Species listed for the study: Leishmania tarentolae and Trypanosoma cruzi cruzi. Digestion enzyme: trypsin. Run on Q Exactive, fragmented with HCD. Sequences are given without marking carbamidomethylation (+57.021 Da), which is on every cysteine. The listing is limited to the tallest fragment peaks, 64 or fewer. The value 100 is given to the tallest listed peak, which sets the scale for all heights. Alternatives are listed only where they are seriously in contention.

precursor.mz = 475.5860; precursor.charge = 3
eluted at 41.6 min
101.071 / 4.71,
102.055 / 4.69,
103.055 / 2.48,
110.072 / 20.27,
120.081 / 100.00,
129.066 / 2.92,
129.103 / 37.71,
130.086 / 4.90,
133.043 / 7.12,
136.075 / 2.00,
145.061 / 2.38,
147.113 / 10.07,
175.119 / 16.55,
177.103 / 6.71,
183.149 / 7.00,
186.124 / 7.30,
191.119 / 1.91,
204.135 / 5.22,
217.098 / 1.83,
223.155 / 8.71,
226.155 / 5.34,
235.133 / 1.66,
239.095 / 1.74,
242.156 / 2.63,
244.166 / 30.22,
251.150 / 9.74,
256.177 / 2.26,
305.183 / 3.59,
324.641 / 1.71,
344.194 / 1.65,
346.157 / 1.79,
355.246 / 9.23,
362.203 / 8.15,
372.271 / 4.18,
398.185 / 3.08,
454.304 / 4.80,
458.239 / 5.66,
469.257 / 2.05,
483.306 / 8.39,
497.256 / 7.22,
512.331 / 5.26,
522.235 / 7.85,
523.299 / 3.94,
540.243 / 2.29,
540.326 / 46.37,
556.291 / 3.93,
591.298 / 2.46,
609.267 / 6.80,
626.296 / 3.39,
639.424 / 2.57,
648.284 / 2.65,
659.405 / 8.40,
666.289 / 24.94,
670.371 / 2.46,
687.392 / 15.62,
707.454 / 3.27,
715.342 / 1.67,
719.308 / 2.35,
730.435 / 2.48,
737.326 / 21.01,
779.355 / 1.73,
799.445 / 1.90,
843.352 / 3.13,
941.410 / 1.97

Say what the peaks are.
- 147.113: y_1 +K
- 244.166: y_2 +P
- 454.304: y_4 +PI
- 639.424: y_6 +GK
- 799.445: y_7 +C
- 251.150: b_2 +HL
- 398.185: b_3 +M(+15.99)
- 497.256: b_4 +V
- 626.296: b_5 +E
- 843.352: b_7 +CG
- 591.298: b_10(2+) +KPI
- 129.103: y_1-18
- 130.086: y_1-17
- 226.155: y_2-18
- 779.355: b_7-64
- 223.155: a_2
- 469.257: a_4
- 346.157: int CGK
- 102.055: imm E
- 110.072: imm H
- 133.043: imm C(cam)

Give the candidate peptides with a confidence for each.
HLM(+15.99)VECGKPIPK (prob. 0.99)
Probable co-eluting peptide: RVVQGFAGSCGTGK, 3+, precursor 475.24. Ions: y_2 204.135, b_2 256.177, y_3 305.183, b_3 355.246, y_4 362.203, b_4 483.306, y_5 522.235, b_5 540.326, y_6 609.267, y_7 666.289, b_6 687.392, y_8 737.326, y_10 941.410